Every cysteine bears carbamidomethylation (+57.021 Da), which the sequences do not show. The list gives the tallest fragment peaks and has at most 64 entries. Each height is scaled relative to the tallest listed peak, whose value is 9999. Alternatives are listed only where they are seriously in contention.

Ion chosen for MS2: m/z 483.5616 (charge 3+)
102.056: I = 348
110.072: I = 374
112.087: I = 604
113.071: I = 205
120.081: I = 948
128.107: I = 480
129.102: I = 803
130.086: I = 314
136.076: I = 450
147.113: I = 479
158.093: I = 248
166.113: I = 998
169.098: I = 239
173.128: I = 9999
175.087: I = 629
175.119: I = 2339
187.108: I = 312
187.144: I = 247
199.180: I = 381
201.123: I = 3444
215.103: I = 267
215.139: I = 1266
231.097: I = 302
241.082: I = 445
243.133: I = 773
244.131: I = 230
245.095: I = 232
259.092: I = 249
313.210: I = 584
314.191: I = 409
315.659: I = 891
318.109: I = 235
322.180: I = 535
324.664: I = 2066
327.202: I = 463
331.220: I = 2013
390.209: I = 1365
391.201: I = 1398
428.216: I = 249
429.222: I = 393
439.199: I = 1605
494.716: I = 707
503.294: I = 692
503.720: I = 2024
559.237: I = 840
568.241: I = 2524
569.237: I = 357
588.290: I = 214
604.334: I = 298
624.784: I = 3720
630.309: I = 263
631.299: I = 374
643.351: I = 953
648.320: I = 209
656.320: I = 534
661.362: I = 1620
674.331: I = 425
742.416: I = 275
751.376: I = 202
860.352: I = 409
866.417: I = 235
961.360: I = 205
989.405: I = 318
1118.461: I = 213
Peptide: SLIEEGGDW[Oxidation]DRR - 0.75
Neutral mass: 1447.663 Da
Annotation: a2 = 173.128, y10^2+ = 624.784, b2 = 201.123, y9^2+ = 568.241, y1 = 175.119, y4^2+ = 324.664, y8^2+ = 503.720, y2 = 331.220, y7^2+ = 439.199, internal IE-CO = 215.139, y2^2+ = 166.113, y4-H2O^2+ = 315.659, y9-H2O^2+ = 559.237, internal IE = 243.133, y8-H2O^2+ = 494.716, Imm-R-NH3 = 112.087, y2-H2O = 313.210, internal EE-H2O = 241.082, y2-NH3 = 314.191, y3-NH3 = 429.222, y4-NH3 = 631.299, Imm-E = 102.056, y8-NH3 = 989.405, internal EE-CO = 231.097, y4-H2O = 630.309, internal EE = 259.092, y1-NH3 = 158.093, internal DW[Oxidation] = 318.109, b10 = 1118.461, y4 = 648.320

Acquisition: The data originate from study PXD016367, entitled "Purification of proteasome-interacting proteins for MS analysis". The sample analysed here came from Homo sapiens. Experimental condition: strain: HCT116; material: cells; genotype: PSMD6-EGFP-3xFLAG knock-in (homozygous); treatment: formaldehyde cross-linking 0.2%; extract: anti-FLAG pull-down, FLAG peptide elution. Enzyme: trypsin. How were the spectra acquired? On Q Exactive, using HCD.